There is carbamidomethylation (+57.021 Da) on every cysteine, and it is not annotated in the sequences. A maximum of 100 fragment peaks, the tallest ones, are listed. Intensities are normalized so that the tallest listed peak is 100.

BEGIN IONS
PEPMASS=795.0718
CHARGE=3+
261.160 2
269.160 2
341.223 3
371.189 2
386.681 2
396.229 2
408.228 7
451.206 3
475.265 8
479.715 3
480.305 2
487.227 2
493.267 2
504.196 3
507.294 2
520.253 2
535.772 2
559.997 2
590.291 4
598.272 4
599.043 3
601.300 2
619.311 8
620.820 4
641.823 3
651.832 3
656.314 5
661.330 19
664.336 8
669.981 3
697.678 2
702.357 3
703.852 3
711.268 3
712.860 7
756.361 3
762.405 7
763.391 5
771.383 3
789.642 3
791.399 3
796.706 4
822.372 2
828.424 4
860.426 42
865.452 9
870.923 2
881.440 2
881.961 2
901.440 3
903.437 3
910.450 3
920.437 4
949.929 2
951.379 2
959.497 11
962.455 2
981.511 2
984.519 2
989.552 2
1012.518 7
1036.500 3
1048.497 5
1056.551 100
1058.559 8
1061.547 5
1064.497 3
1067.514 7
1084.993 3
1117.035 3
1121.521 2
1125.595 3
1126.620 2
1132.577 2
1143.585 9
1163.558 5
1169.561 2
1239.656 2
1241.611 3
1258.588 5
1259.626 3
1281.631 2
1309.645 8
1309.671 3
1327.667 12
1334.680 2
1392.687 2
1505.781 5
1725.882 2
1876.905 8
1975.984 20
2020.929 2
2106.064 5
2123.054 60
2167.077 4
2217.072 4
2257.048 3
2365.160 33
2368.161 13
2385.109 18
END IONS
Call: FLFVDKN(deam)FIN(deam)SPVAQADWAAK 99%
Modifications: deamidation on N7 and deamidation on N10; Bond coverage: 14 of 20; Protein's organism: Homo sapiens; Neutral mass: 2382.194 Da
Ions assigned: y4 475.265; y5 590.291; y6 661.330; y8 860.426; y9 959.497; y10 1056.551; y11 1143.585; y12 1258.588; y16++ 881.440; y17 1876.905; y18 1975.984; y19 2123.054; b2 261.160; b3 408.228; b4 507.294; b7 865.452; b8 1012.518; b9 1125.595; b10++ 620.820; b11 1327.667; b11++ 664.336; b12++ 712.860; b13++ 762.405; y7-H2O 771.383; y7-NH3++ 386.681; b11-H2O 1309.645; b12-H2O++ 703.852; b13-H2O 1505.781; a8 984.519

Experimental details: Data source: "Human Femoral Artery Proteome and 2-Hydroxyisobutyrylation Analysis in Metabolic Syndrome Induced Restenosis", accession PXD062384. The sample material stems from Homo sapiens. For digestion, trypsin was used. Mass spectrometer used: timsTOF Pro. Note that fragments of known charge are reported as if singly charged.